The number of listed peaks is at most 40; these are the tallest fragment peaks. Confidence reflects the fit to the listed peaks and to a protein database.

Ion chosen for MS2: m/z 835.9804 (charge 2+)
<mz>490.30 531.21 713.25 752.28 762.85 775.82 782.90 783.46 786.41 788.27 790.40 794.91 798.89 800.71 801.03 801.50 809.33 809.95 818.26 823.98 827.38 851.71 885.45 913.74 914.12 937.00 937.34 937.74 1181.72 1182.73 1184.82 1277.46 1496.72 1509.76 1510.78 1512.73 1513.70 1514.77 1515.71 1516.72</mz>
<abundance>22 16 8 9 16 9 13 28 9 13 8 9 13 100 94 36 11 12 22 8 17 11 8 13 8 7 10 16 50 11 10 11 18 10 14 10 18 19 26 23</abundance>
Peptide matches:
1) (+304.21)-GQPNAIAVLAAADR: 60%
2) something unlisted: 40%
Fragment ions: b2 490.30; y8 786.41; b6 885.45; y12 1181.72; y12 13C 1182.73; b13 1496.72

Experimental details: The biological material was derived from Streptomyces formicae. The sample: material: whole-cell biomass; medium: SFM agar; time: 5 days growth. Peptides were produced with trypsin as the protease. Setup: Orbitrap Eclipse, CID. Fragment tolerance: 0.5 m/z.